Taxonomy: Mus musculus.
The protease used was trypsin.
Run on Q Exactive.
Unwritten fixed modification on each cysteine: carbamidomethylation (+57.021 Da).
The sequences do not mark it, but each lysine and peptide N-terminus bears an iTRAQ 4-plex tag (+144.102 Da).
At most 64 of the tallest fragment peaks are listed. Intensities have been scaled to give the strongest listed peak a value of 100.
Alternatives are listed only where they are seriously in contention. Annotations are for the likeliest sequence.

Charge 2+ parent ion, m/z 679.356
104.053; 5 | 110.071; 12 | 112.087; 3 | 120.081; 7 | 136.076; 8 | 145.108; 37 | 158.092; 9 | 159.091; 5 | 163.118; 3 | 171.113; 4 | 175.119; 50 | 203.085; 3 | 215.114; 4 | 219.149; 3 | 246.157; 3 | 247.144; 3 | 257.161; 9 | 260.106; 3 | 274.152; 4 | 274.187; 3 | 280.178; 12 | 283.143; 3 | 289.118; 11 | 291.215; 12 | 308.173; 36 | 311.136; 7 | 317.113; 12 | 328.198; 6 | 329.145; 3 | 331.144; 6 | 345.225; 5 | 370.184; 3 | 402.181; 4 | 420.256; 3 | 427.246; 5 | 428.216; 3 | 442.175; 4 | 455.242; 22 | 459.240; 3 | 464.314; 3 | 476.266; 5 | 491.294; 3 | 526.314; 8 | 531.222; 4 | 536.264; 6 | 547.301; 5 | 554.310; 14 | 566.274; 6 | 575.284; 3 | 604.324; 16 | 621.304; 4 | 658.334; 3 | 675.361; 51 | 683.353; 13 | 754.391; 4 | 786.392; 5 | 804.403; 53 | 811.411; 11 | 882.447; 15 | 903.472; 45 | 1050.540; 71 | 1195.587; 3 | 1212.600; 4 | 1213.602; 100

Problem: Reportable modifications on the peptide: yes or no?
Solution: No modification to report.

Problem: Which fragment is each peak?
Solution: 175.119 is y1, 274.187 is y2, 345.225 is y3, 476.266 is y4, 547.301 is y5, 274.152 is y5++, 604.324 is y6, 675.361 is y7, 804.403 is y8, 903.472 is y9, 1050.540 is y10, 308.173 is b1, 455.242 is b2, 554.310 is b3, 683.353 is b4, 754.391 is b5, 811.411 is b6, 882.447 is b7, 158.092 is y1-NH3, 257.161 is y2-NH3, 328.198 is y3-NH3, 459.240 is y4-NH3, 658.334 is y7-NH3, 786.392 is y8-H2O, 280.178 is a1, 427.246 is a2, 526.314 is a3, 171.113 is int(AV), 203.085 is int(AM), 219.149 is int(FV-CO), 247.144 is int(FV), 260.106 is int(GAM), 329.145 is int(EAGA), 331.144 is int(AGAM), 104.053 is imm. M, 112.087 is imm. R-NH3, 120.081 is imm. F, 136.076 is imm. Y, 145.108 is tag ion

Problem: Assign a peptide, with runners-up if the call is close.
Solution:
1. YFVEAGAMAVR | 0.99